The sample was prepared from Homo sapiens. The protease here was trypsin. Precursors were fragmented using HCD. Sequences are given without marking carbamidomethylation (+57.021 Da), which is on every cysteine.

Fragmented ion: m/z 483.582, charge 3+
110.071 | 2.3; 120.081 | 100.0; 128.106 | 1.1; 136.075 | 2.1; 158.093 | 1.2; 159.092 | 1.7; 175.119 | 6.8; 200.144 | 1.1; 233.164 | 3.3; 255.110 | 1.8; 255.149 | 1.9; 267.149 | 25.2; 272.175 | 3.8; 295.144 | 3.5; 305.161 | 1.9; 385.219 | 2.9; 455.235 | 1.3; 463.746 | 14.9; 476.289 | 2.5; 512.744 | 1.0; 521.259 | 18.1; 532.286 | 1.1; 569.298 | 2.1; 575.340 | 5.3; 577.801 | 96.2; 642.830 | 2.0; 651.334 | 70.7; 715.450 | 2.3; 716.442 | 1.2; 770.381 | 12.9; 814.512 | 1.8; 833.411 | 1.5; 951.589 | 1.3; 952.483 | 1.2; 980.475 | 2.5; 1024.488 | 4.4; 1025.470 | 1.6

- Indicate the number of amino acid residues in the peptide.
  It contains 11 residues.

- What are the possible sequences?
  FFIDRPSTYFR (prob. 99%)

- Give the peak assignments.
  120.081 [immonium F] | 136.075 [immonium Y] | 158.093 [y1-NH3] | 175.119 [y1] | 267.149 [a2] | 295.144 [b2] | 305.161 [y2-NH3] | 385.219 [int. IDR] | 455.235 [y7-NH3 2+] | 463.746 [y7 2+] | 512.744 [y8-NH3 2+] | 521.259 [y8 2+] | 532.286 [int. FIDR] | 577.801 [y9 2+] | 651.334 [y10 2+] | 770.381 [y6] | 1024.488 [y8-NH3]

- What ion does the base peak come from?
  m/z 120.081: immonium F, the immonium ion of phenylalanine.

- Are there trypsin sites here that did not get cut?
  None present.

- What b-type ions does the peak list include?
  b2.

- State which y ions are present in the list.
  y1, y6, y7, y8, y9 and y10.